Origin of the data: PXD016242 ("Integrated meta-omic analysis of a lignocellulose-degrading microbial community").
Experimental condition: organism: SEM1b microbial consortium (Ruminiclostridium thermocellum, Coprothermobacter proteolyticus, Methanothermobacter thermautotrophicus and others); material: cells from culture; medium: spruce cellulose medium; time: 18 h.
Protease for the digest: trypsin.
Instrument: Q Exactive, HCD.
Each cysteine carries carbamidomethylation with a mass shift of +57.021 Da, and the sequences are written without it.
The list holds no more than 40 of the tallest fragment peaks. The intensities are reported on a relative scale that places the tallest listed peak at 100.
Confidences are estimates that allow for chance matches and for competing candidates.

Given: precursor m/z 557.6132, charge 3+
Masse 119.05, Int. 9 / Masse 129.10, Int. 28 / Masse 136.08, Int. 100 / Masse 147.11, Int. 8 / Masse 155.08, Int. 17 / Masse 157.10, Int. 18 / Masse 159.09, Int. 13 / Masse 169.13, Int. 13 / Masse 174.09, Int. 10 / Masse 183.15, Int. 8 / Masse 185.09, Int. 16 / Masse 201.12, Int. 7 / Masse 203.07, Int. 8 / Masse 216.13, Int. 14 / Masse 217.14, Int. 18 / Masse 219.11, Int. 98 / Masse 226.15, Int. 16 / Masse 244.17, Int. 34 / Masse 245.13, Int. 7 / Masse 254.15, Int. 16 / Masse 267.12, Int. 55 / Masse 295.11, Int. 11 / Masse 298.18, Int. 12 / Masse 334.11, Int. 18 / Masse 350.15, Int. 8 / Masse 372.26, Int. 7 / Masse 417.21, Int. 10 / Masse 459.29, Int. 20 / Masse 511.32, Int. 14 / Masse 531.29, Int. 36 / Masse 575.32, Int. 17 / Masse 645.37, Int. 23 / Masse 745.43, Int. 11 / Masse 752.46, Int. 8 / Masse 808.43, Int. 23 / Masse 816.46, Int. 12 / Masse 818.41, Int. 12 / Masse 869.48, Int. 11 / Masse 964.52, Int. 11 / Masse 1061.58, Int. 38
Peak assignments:
  147.11 y1 +K
  244.17 y2 +P
  372.26 y3 +K
  459.29 y4 +S
  645.37 y5 +W
  808.43 y6 +Y
  964.52 y8 +GV
  1061.58 y9 +P
  531.29 y9^2
  295.11 b2 +YM
  129.10 y1-H2O
  226.15 y2-H2O
  267.12 a2
  155.08 int. PG
  157.10 int. GV
  203.07 int. SD
  216.13 int. SK
  254.15 int. PGV
  334.11 int. MSD
  350.15 int. YW
  417.21 int. PGVY
  136.08 immonium Y
  159.09 immonium W
Assignment: YMSDIPGVYWSKPK, high
Mods: none
Monoisotopic mass: 1669.8174 Da
Intensity explained: 65%
Bonds covered: 9 of 13
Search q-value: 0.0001
From protein: Aminotransferase, class I (COPRO5265_0556, B5Y814)
Taxon: Coprothermobacter proteolyticus
Neutral mass: 1669.818 Da
Stretches of unproven order: Y1-M2, S3-I5, G7-V8